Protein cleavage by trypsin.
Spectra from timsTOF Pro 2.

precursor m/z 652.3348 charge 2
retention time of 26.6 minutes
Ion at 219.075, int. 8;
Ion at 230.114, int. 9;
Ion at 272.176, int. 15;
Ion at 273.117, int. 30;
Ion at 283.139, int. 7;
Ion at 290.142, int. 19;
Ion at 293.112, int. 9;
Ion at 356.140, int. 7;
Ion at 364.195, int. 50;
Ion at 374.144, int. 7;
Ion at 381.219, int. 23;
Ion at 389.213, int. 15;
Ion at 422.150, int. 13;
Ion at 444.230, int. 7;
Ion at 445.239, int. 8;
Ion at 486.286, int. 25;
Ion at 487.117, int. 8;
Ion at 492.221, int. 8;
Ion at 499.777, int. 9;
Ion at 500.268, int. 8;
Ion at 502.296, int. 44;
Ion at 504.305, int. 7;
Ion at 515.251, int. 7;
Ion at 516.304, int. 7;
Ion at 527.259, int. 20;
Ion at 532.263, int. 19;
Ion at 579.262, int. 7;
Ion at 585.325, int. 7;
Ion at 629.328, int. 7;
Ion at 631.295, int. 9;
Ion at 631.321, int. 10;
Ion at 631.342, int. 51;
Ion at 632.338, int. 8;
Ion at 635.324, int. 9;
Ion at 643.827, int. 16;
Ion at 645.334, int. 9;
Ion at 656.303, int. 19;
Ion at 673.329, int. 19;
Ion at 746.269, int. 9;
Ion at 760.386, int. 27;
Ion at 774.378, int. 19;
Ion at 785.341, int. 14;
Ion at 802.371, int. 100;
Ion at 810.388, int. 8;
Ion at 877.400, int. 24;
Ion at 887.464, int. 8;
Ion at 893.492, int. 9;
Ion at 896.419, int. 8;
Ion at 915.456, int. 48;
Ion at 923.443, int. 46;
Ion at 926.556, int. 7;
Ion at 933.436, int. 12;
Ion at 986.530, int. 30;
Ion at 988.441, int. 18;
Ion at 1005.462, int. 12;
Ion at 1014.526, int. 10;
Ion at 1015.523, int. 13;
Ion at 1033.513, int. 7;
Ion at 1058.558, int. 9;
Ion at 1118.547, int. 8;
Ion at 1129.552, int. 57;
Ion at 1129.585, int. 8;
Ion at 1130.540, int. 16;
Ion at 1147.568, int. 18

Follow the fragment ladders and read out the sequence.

Precursor at m/z 652.3348 and 2+, hence neutral mass 1302.655 Da.

The y ladder begins at 19.018 (water plus a proton) and is read from the C-terminus:
y2 290.142: +271.124 = maybe D + R; order not shown
y3 389.213: +99.071 = V
y4 502.296: +113.083 = L/I
y5 631.342: +129.046 = E
y6 760.386: +129.044 = E
y7 923.443: +163.057 = Y
Spacing between the final y ion and MH+: 380.22 = an unassigned stretch

Series: b; read from: N-terminus; start: a proton (1.007):
b? 381.219: +380.212 = an unassigned stretch
b? 673.329: +292.110 = maybe E + Y; order not shown
b? 802.371: +129.042 = E
b? 915.456: +113.085 = L/I
b? 1014.526: +99.070 = V
b? 1129.552: +115.026 = D
From the final b ion to the full peptide (MH+, water subtracted): 156.10 = R

From these steps alone: (380.212 Da)YEELVDR. Mass does not tell L from I, so L stands for either.

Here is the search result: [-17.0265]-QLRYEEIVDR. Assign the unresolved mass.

[-17.0265]-QLR accounts for the 380.212 gap (calc. 380.217).
The peptide's calculated mass is 1302.657 Da.

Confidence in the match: near certain
Matched peaks: 273.117 -> y2-NH3, 290.142 -> y2, 293.112 -> int(YE), 364.195 -> b3-NH3, 381.219 -> b3, 389.213 -> y3, 502.296 -> y4, 527.259 -> b4-NH3, 631.342 -> y5, 643.827 -> parent-NH3^2, 645.334 -> a5, 656.303 -> b5-NH3, 673.329 -> b5, 760.386 -> y6, 774.378 -> a6, 785.341 -> b6-NH3, 802.371 -> b6, 887.464 -> a7, 915.456 -> b7, 923.443 -> y7, 986.530 -> a8, 1014.526 -> b8, 1129.552 -> b9